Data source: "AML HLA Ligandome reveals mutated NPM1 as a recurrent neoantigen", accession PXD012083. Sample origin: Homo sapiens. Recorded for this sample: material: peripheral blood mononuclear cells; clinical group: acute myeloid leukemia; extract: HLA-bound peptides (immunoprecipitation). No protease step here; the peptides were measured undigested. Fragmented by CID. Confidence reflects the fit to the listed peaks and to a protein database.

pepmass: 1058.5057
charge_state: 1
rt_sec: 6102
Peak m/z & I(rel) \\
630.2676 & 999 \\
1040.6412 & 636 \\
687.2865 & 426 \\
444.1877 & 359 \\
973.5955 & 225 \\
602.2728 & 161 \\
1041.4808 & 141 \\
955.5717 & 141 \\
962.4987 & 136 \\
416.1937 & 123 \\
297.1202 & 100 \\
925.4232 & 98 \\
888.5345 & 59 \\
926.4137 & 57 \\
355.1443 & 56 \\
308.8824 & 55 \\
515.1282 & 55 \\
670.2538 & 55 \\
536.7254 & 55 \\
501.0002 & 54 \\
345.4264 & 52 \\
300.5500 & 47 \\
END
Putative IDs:
1. [Gln->pyro-Glu]-QGQFWGQKP [0.95]
Molecular formula: C50H67N13O13
Calculated monoisotopic mass: 1057.4981 Da
Intensity explained: 62%
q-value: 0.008
Protein's organism: Homo sapiens
Precursor neutral mass: 1057.498 Da
Peak annotations:
ion	m/z
b3	297.1202
a4	416.1937
b4	444.1877
a5	602.2728
b5	630.2676
b6-NH3	670.2538
b6	687.2865
b8-H2O	925.4232
b8-NH3	926.4137
parent-NH3	1041.4808